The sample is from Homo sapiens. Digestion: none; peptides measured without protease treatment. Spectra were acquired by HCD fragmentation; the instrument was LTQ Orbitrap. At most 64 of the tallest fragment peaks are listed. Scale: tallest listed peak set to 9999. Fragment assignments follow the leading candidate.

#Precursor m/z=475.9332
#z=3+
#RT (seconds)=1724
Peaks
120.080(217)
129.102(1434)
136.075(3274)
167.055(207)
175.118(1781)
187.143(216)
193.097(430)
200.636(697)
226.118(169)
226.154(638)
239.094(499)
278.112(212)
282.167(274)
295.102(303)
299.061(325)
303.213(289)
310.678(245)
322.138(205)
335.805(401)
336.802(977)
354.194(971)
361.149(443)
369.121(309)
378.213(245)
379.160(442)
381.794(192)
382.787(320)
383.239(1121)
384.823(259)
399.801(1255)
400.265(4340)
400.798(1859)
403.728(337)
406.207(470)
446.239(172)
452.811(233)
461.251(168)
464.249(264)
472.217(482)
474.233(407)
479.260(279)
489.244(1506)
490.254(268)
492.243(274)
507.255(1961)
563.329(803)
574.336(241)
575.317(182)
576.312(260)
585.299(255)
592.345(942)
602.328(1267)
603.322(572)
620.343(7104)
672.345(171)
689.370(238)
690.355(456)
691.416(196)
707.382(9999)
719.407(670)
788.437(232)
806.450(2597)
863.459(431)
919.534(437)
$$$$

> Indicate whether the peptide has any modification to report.
No modifications to list.

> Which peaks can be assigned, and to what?
175.118 = y1 +R, 303.213 = y2 +K, 400.265 = y3 +P, 200.636 = y3++, 563.329 = y4 +Y, 282.167 = y4++, 707.382 = y6 +SG, 354.194 = y6++, 919.534 = y8 +LV, 406.207 = b4, 507.255 = b5 +T, 620.343 = b6 +L, 719.407 = b7 +V, 863.459 = b9 +SG, 383.239 = y3-NH3, 689.370 = y6-H2O, 690.355 = y6-NH3, 226.118 = b3-NH3, 489.244 = b5-H2O, 602.328 = b6-H2O, 378.213 = a4, 479.260 = a5, 592.345 = a6, 691.416 = a7, 226.154 = internal PK, 278.112 = internal GGY, 322.138 = internal GYT, 379.160 = internal GGYT, 446.239 = internal GYPK, 136.075 = Imm-Y

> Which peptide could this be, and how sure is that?
KGGYTLVSGYPKR
Confidence: secure, 99%

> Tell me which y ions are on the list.
y1, y2, y3, y4, y6 and y8.

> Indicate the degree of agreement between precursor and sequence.
+0.1 ppm, based on a calculated m/z of 475.9331.

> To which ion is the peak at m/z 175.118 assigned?
The ion observed at m/z 175.118 is y1. It represents the last residue (R), charge 1+.

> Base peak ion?
The signal at m/z 707.382 corresponds to y6, namely the last 6 residues (SGYPKR), charge 1+.